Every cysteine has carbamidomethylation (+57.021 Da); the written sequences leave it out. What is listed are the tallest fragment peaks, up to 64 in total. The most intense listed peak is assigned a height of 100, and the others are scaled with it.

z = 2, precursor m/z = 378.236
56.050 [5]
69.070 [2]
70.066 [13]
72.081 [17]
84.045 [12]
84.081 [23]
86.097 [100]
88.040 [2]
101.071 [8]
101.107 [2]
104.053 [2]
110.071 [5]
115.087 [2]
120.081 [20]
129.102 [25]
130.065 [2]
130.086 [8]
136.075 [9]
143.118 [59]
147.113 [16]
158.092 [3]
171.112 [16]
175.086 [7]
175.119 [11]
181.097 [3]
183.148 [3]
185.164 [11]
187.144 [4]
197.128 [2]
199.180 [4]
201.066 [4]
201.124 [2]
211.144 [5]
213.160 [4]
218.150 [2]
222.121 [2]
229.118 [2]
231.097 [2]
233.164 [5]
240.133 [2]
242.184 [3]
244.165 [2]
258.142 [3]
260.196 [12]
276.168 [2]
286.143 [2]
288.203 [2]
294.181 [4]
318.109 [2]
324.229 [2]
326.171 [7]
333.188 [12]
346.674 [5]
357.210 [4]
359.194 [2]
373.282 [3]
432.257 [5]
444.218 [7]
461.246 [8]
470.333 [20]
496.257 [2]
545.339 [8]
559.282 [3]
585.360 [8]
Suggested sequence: GLDPIIK, 55%; or DIGPLIK, 45%
Another sequence also explains some of the peaks.
Observed mass: 754.457 Da
Marked peaks (top candidate):
147.113	y1 +K
260.196	y2 +I
373.282	y3 +I
470.333	y4 +P
585.360	y5 +D
171.112	b2 +GL
129.102	y1-H2O
130.086	y1-NH3
242.184	y2-H2O
143.118	a2
258.142	a3
183.148	internal-PI-CO
201.124	internal-LD-CO
211.144	internal-PI
229.118	internal-LD
324.229	internal-PII
326.171	internal-LDP
70.066	imm P
84.081	imm K-NH3
86.097	imm L/I
88.040	imm D
101.107	imm K

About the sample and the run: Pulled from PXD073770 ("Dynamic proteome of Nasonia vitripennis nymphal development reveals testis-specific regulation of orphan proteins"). Derived from Nasonia vitripennis. Protease: trypsin. Spectra from Q Exactive HF.